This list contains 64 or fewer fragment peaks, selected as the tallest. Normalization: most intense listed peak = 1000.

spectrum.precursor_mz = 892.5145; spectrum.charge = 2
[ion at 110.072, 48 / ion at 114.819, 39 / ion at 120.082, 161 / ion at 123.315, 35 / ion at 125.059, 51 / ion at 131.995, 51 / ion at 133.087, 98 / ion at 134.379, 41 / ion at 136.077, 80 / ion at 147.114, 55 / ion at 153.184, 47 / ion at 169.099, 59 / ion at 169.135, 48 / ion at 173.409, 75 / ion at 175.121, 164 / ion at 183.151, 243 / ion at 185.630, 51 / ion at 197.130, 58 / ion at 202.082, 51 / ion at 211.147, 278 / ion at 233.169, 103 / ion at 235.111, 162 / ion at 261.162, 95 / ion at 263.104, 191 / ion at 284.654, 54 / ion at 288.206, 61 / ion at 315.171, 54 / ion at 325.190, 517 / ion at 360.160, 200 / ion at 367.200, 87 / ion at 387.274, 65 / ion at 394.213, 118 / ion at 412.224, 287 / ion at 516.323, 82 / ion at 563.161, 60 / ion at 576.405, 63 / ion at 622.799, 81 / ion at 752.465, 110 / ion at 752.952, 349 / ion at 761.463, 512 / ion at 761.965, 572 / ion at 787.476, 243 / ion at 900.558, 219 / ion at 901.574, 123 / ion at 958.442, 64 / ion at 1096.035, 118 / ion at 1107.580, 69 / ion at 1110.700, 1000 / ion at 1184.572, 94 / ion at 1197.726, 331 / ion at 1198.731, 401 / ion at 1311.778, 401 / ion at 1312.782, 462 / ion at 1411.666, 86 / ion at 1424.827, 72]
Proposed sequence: DFPLNSPIISAIEVIR (high)
Formula: C82H134N20O24
Precursor error: +14.8 ppm
Intensity explained: 75%
Neutral mass: 1783.014 Da
Order taken from the database: D1-F2, P7-I8, S10-I12
Matched peaks: 175.121 y1 +R, 288.206 y2 +I, 387.274 y3 +V, 516.323 y4 +E, 787.476 y7 +SAI, 900.558 y8 +I, 1110.700 y10 +PI, 1197.726 y11 +S, 1311.778 y12 +N, 761.463 y14 2+ +PL, 263.104 b2 +DF, 360.160 b3 +P, 752.952 y14-NH3 2+, 235.111 a2, 183.151 internal PL-CO, 211.147 internal PL, 315.171 internal LNS, 325.190 internal PLN, 412.224 internal PLNS, 120.082 immonium F, 761.965 y14 2+ isotope, 1198.731 y11 isotope, 1312.782 y12 isotope

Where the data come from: Proteolysis: trypsin. Spectra from Orbitrap Fusion, fragmentation method HCD.